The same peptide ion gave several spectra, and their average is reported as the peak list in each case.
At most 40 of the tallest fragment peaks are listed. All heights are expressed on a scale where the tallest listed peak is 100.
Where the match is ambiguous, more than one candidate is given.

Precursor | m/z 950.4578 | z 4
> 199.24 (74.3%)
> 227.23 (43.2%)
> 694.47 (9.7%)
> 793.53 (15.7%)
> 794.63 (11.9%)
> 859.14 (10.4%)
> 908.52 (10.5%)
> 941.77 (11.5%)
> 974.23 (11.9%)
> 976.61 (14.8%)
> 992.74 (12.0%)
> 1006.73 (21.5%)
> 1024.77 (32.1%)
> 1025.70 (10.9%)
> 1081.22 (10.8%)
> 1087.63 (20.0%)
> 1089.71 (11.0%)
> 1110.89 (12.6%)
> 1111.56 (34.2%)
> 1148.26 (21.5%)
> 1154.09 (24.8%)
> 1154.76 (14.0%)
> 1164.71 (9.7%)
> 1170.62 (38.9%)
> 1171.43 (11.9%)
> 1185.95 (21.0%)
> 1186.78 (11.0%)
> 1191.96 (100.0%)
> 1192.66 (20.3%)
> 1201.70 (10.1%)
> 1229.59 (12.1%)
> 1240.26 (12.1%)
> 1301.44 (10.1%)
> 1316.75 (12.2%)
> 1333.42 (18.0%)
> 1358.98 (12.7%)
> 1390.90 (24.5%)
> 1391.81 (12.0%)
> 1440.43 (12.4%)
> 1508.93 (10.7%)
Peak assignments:
199.24: a(2)
227.23: b(2)
859.14: y(14)²⁺
974.23: y(16)²⁺
1024.77: y(17)²⁺
1081.22: y(18)²⁺
1087.63: y(9)
1154.09: y(31)³⁺
1191.96: y(32)³⁺ or b(12)
1201.70: y(10)
1229.59: y(33)³⁺
1240.26: y(21)²⁺
1333.42: y(23)²⁺
1390.90: y(24)²⁺
1440.43: y(25)²⁺
1508.93: y(26)²⁺
Best candidate: IILEGGSIHVDGEGTC[+57.0215]ITTEEC[+57.0215]LLNPNRNPNM[+15.9949]TK (very strong, 99%)
Formula: C157H260N46O57S3

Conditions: Species: Zea mays. Method used for fragmentation: HCD. Fragments were measured at unit resolution, so match them within 0.5 m/z.